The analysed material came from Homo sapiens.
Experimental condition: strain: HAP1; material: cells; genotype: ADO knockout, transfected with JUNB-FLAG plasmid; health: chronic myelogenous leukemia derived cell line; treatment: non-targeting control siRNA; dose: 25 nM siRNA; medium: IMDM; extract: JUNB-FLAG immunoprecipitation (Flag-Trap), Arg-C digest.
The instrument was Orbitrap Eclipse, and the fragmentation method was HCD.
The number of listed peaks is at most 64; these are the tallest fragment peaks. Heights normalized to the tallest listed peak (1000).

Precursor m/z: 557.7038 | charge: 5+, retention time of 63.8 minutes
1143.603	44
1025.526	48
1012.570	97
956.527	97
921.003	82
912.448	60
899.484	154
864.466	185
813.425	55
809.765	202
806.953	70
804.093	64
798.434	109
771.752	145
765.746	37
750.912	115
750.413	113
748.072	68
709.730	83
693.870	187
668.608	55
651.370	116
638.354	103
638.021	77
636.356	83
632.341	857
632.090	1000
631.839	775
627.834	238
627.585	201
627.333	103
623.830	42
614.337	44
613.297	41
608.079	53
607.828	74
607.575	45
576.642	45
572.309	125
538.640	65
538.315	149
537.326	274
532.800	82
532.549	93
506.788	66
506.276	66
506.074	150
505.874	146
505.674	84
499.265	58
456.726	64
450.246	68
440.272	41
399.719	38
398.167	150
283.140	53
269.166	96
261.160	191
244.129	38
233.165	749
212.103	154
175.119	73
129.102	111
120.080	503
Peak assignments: F immonium at 120.080, y1 at 175.119, internal PN at 212.103, a2 at 233.165, internal DK at 244.129, b2 at 261.160, y4²⁺ at 269.166, internal PNA at 283.140, internal PNAD at 398.167, y6²⁺ at 399.719, y3 at 440.272, y7²⁺ at 450.246, y22⁵⁺ at 505.674, y22⁵⁺+i at 505.874, y22⁵⁺+2i at 506.074, y22⁵⁺+3i at 506.276, y8²⁺ at 506.788, y4 at 537.326, y9²⁺ at 572.309, y14³⁺ at 576.642, internal PNADSK at 613.297, y15³⁺ at 614.337, y10²⁺ at 636.356, y16³⁺ at 638.021, y16³⁺+i at 638.354, y5 at 651.370, y11²⁺ at 693.870, y18³⁺ at 709.730, y19³⁺ at 748.072, y12²⁺ at 750.413, y12²⁺+i at 750.912, y20³⁺ at 771.752, y6 at 798.434, y13²⁺ at 806.953, y21³⁺ at 809.765, y14²⁺ at 864.466, y7 at 899.484, y15²⁺ at 921.003, y16²⁺ at 956.527, y8 at 1012.570, y9 at 1143.603
Proposed peptide: LFPNADSKALDLLDKMLTFNPHKR
Conf.: 0.99
Calculated mass: 2783.4793 Da
Precursor mass error: +1.2 ppm
Share of listed intensity explained: 55%
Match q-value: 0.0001
Protein match: Mitogen-activated protein kinase 1 (MAPK1, P28482)
Species: Homo sapiens
Precursor neutral mass: 2783.483 Da